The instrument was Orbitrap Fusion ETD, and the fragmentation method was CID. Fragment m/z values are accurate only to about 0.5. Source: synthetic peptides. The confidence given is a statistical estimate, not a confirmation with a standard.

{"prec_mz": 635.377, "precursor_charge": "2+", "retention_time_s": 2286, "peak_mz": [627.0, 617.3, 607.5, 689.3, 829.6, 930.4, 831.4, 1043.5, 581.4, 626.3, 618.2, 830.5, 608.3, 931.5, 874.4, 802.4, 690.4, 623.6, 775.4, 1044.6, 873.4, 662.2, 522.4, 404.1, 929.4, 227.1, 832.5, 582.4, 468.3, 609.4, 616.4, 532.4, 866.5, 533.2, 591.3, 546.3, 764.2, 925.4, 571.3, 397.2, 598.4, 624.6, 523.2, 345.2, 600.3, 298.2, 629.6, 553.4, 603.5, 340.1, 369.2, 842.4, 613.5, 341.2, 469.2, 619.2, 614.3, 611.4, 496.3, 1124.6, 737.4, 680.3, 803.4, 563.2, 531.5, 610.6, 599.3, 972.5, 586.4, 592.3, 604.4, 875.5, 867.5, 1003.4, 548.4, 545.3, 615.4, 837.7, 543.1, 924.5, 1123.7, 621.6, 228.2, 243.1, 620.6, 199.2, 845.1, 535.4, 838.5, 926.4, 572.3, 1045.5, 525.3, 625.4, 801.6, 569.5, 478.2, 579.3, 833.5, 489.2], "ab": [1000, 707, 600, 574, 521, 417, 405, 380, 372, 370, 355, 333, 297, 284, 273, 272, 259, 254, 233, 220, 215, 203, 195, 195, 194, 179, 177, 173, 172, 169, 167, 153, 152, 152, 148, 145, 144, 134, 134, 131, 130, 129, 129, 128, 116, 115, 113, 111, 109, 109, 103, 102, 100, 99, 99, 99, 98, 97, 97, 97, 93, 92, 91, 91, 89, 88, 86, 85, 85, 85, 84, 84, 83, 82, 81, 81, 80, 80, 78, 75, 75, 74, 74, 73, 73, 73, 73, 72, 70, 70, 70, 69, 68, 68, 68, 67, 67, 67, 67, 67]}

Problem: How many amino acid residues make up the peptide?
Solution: Peptide length = 13 residues.

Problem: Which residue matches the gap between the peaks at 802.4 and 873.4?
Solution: A difference of 71.0 is observed; it matches alanine (A), residue mass 71.0.

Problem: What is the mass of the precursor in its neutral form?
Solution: The neutral mass is 1268.739 Da, from (m/z − 1.00728) × 2.

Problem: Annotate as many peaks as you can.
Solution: 199.2 = a2, 227.1 = b2, 298.2 = b3, 345.2 = y7++, 369.2 = a4, 397.2 = b4, 404.1 = y4, 468.3 = b5, 522.4 = y11++, 533.2 = y5, 581.4 = b6, 582.4 = b6 isotope, 626.3 = precursor-H2O++, 689.3 = y7, 690.4 = y7 isotope, 737.4 = b8, 802.4 = y8, 803.4 = y8 isotope, 866.5 = b9, 867.5 = b9 isotope, 873.4 = y9, 972.5 = y10, 1043.5 = y11, 1044.6 = y11 isotope, 1123.7 = b12

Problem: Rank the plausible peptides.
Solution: {"IIAVALGVEGEAK": 0.99}

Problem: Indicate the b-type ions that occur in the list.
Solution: b2, b3, b4, b5, b6, b8, b9 and b12.

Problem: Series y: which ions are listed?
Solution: y4, y5, y7, y8, y9, y10 and y11.

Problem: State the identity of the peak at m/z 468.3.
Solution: The ion b5 accounts for m/z 468.3: the first 5 residues (IIAVA), charge 1+.